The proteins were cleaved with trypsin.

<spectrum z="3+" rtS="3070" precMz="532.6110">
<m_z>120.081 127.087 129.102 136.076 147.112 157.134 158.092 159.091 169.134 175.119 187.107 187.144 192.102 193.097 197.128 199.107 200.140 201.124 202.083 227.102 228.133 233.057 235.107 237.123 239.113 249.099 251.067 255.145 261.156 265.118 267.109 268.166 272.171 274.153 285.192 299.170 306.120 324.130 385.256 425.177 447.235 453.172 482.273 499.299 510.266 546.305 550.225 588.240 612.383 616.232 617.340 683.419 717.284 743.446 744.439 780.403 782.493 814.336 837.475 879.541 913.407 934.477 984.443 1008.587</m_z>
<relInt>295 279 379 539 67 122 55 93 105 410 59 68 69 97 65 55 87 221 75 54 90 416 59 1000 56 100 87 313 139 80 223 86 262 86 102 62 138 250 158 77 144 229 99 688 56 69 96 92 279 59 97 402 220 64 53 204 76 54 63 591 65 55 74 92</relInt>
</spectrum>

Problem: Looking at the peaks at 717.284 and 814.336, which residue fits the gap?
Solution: The peaks are 97.052 apart, matching proline (P) with residue mass 97.053.

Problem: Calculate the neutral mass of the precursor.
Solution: Multiplying (m/z − 1.00728) by 3 gives a neutral mass of 1594.811 Da.

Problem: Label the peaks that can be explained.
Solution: 175.119: y1+; 272.171: y2+; 385.256: y3+; 499.299: y4+; 612.383: y5+; 683.419: y6+; 782.493: y7+; 879.541: y8+; 1008.587: y9+; 265.118: b2+; 588.240: b5+; 717.284: b6+; 814.336: b7+; 913.407: b8+; 984.443: b9+; 158.092: y1-NH3+; 255.145: y2-NH3+; 482.273: y4-NH3+; 237.123: a2+; 169.134: int. PV-CO; 197.128: int. PV; 199.107: int. EP-CO; 200.140: int. IN-CO; 227.102: int. EP; 228.133: int. IN; 239.113: int. EH-CO; 249.099: int. EH-H2O; 267.109: int. EH; 268.166: int. PVA; 299.170: int. AIN; 306.120: int. GEH-H2O; 324.130: int. GEH; 453.172: int. GEHE; 136.076: imm Y

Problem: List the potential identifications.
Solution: TYGEHEPVAINLPR
Assignment confidence: 99%

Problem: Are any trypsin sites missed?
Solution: The peptide contains none.

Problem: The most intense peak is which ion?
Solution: The signal at m/z 237.123 is annotated a2+: the first 2 residues (TY), charge 1+, minus CO.